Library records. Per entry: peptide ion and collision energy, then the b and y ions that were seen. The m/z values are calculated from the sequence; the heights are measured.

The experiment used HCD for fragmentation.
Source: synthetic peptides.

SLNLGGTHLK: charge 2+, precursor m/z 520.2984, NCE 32
147.113; 89 "y(1)"
201.123; 395 "b(2)"
260.197; 92 "y(2)"
306.677; 15 "y(6)++"
315.166; 357 "b(3)"
363.219; 24 "y(7)++"
397.256; 91 "y(3)"
420.240; 97 "y(8)++"
498.303; 45 "y(4)"
555.325; 133 "y(5)"
612.346; 999 "y(6)"
725.430; 458 "y(7)"
839.473; 754 "y(8)"

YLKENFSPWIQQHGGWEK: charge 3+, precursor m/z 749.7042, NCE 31
147.113; 420 "y(1)"
276.155; 166 "y(2)"
277.155; 296 "b(2)"
357.172; 165 "y(6)++"
405.250; 76 "b(3)"
441.721; 81 "b(7)++"
462.235; 105 "y(3)"
485.230; 79 "y(8)++"
490.248; 177 "b(8)++"
519.256; 278 "y(4)"
534.292; 329 "b(4)"
541.773; 179 "y(9)++"
576.278; 879 "y(5)"
583.287; 29 "b(9)++"
634.812; 123 "y(10)++"
648.335; 125 "b(5)"
683.339; 999 "y(11)++"
713.337; 833 "y(6)"
726.855; 401 "y(12)++"
795.404; 214 "b(6)"
800.389; 152 "y(13)++"
841.395; 427 "y(7)"
857.410; 192 "y(14)++"
882.436; 377 "b(7)"
921.932; 346 "y(15)++"
969.454; 855 "y(8)"
979.488; 35 "b(8)"
985.979; 488 "y(16)++"
986.479; 717 "b(16)++"
1042.521; 32 "y(17)++"
1082.538; 567 "y(9)"
1165.568; 220 "b(9)"
1268.617; 183 "y(10)"
1278.652; 41 "b(10)"
1365.670; 473 "y(11)"
1452.702; 102 "y(12)"

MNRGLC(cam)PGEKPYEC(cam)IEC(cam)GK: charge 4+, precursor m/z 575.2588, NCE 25
147.113; 13 "y(1)"
204.134; 15 "y(2)"
286.652; 76 "b(5)++"
303.649; 12 "y(5)++"
364.165; 35 "y(3)"
366.668; 247 "b(6)++"
383.665; 30 "y(6)++"
402.192; 29 "b(3)"
415.194; 16 "b(7)++"
443.705; 8 "b(8)++"
459.213; 9 "b(4)"
493.208; 101 "y(4)"
522.902; 386 "y(13)+++"
572.297; 199 "b(5)"
606.292; 60 "y(5)"
684.982; 9 "y(17)+++"
702.332; 25 "b(12)++"
706.813; 33 "y(11)++"
732.328; 163 "b(6)"
735.324; 90 "y(12)++"
766.322; 55 "y(6)"
766.853; 44 "b(13)++"
783.850; 999 "y(13)++"
846.868; 31 "b(14)++"
863.865; 14 "y(14)++"
1015.445; 10 "b(9)"
1155.481; 59 "y(9)"

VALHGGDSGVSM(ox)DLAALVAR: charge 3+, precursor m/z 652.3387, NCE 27
171.113; 57 "b(2)"
175.119; 71 "y(1)"
246.156; 96 "y(2)"
345.224; 202 "y(3)"
421.256; 62 "b(4)"
458.309; 260 "y(4)"
488.268; 58 "y(9)++"
490.743; 52 "b(11)++"
529.346; 599 "y(5)"
531.784; 139 "y(10)++"
564.261; 56 "b(12)++"
600.383; 999 "y(6)"
621.775; 614 "b(13)++"
650.326; 105 "b(7)"
678.317; 103 "b(14)++"
713.467; 186 "y(7)"
713.835; 101 "b(15)++"
737.358; 54 "b(8)"
794.379; 273 "b(9)"
828.494; 448 "y(8)"
893.448; 654 "b(10)"
975.529; 74 "y(9)"
980.480; 114 "b(11)"
1062.561; 138 "y(10)"
1242.542; 137 "b(13)"

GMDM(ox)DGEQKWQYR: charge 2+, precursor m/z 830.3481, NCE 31
175.119; 374 "y(1)"
189.069; 122 "b(2)"
304.096; 368 "b(3)"
338.182; 374 "y(2)"
451.132; 74 "b(4)"
466.241; 566 "y(3)"
547.773; 415 "y(8)++"
566.159; 86 "b(5)"
605.286; 181 "y(9)++"
652.320; 999 "y(4)"
678.804; 473 "y(10)++"
736.317; 344 "y(11)++"
780.415; 399 "y(5)"
801.837; 82 "y(12)++"
908.474; 493 "y(6)"
1008.376; 64 "b(9)"
1037.516; 134 "y(7)"
1094.538; 782 "y(8)"
1194.455; 104 "b(10)"
1209.565; 403 "y(9)"
1471.627; 65 "y(11)"

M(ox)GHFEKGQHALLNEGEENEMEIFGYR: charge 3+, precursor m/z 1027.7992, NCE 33
175.119; 392 "y(1)"
342.123; 600 "b(3)"
395.204; 370 "y(3)"
489.191; 201 "b(4)"
534.738; 369 "b(9)++"
542.272; 703 "y(4)"
570.256; 999 "b(10)++"
618.234; 180 "b(5)"
626.798; 970 "b(11)++"
655.356; 622 "y(5)"
683.340; 643 "b(12)++"
740.362; 386 "b(13)++"
784.399; 392 "y(6)"
804.883; 196 "b(14)++"
833.394; 135 "b(15)++"
915.439; 710 "y(7)"
931.409; 181 "b(8)"
1044.482; 309 "y(8)"
1158.525; 595 "y(9)"
1287.567; 531 "y(10)"
1416.610; 248 "y(11)"
1473.631; 908 "y(12)"
1602.674; 467 "y(13)"
1716.717; 637 "y(14)"
1829.801; 281 "y(15)"

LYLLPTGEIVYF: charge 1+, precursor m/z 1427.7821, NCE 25
277.155; 137 "b(2)"
390.239; 312 "b(3)"
503.323; 122 "b(4)"
701.423; 50 "b(6)"
887.487; 502 "b(8)"
925.467; 999 "y(8)"
1000.571; 405 "b(9)"
1038.551; 201 "y(9)"
1099.640; 421 "b(10)"

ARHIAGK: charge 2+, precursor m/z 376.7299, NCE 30
147.113; 885 "y(1)"
204.134; 999 "y(2)"
228.146; 251 "b(2)"
239.648; 225 "b(4)++"
275.166; 628 "b(5)++"
275.171; 628 "y(3)"
303.677; 68 "b(6)++"
365.204; 984 "b(3)"
388.255; 97 "y(4)"
478.288; 513 "b(4)"
525.314; 76 "y(5)"
549.326; 743 "b(5)"
606.347; 549 "b(6)"